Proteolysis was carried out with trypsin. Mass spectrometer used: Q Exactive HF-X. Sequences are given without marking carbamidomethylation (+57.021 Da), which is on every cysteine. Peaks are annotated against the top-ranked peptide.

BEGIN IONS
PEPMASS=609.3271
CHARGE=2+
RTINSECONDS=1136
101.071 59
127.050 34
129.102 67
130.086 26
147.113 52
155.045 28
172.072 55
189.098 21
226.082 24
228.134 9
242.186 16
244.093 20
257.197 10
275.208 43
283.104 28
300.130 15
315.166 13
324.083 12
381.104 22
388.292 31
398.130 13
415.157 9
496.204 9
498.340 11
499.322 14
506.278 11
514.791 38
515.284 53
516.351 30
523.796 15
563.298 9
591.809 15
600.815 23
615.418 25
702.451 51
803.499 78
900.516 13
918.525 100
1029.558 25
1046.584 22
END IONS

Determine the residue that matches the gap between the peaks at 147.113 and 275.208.
Taking the difference yields 128.095, in agreement with lysine (K), residue mass 128.095.

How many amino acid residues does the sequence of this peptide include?
Residues: 11.

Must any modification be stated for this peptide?
No, none.

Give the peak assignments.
[(147.113, "y1"), (275.208, "y2"), (388.292, "y3"), (516.351, "y4"), (615.418, "y5"), (702.451, "y6"), (803.499, "y7"), (918.525, "y8"), (1046.584, "y9"), (523.796, "y9++"), (172.072, "b2"), (300.130, "b3"), (415.157, "b4"), (129.102, "y1-H2O"), (130.086, "y1-NH3"), (257.197, "y2-H2O"), (498.340, "y4-H2O"), (499.322, "y4-NH3"), (900.516, "y8-H2O"), (1029.558, "y9-NH3"), (514.791, "y9-H2O++"), (515.284, "y9-NH3++"), (155.045, "b2-NH3"), (283.104, "b3-NH3"), (398.130, "b4-NH3"), (600.815, "prec-NH3++"), (228.134, "internal VQ"), (242.186, "internal LK"), (244.093, "internal QD"), (315.166, "internal SVQ"), (101.071, "Imm-Q")]

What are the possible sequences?
GNQDTSVQLKK, 99%

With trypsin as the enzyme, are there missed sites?
Yes, 1; the enzyme did not cut after K10.

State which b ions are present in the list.
b2, b3 and b4.

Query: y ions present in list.
y1, y2, y3, y4, y5, y6, y7, y8 and y9.